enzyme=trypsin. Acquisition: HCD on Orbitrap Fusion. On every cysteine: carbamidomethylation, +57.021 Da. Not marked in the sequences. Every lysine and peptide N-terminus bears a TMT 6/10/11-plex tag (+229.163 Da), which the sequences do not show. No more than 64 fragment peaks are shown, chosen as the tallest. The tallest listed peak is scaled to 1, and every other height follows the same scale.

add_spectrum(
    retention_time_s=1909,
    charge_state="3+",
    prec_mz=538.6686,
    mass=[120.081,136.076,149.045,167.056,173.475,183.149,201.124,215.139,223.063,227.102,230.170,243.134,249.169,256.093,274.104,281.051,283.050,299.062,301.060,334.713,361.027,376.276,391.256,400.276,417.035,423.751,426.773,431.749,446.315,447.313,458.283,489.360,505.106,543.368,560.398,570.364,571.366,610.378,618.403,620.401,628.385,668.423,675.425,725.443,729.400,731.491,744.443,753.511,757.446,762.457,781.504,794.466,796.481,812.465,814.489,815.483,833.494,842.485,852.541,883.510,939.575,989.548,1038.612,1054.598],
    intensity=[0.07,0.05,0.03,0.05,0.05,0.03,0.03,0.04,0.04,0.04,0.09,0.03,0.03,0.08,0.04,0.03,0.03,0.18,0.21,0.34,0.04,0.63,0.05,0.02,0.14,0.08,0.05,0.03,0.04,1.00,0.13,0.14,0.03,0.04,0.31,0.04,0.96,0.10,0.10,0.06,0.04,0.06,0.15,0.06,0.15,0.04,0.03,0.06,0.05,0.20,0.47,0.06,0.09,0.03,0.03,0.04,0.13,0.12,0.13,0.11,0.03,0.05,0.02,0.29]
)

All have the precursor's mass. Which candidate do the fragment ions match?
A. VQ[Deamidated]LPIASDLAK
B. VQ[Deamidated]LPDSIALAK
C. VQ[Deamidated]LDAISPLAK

Answer A: VQ[Deamidated]LPIASDLAK. Count of matched b and y ions: 13 for A, 7 for B and 6 for C.

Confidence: secure
Interpreted peaks:
- 215.14: int. Q[Deamidated]L-CO
- 230.17: whole tag
- 243.13: int. Q[Deamidated]L
- 256.09: int. ASD-H2O
- 274.10: int. ASD
- 376.28: y1
- 447.31: y2
- 458.28: b2
- 543.37: a3
- 560.40: y3
- 571.37: b3
- 668.42: b4
- 675.43: y4
- 744.44: y5-H2O
- 753.51: a5
- 762.46: y5
- 781.50: b5
- 815.48: y6-H2O
- 833.49: y6
- 852.54: b6
- 939.58: b7
- 1054.60: b8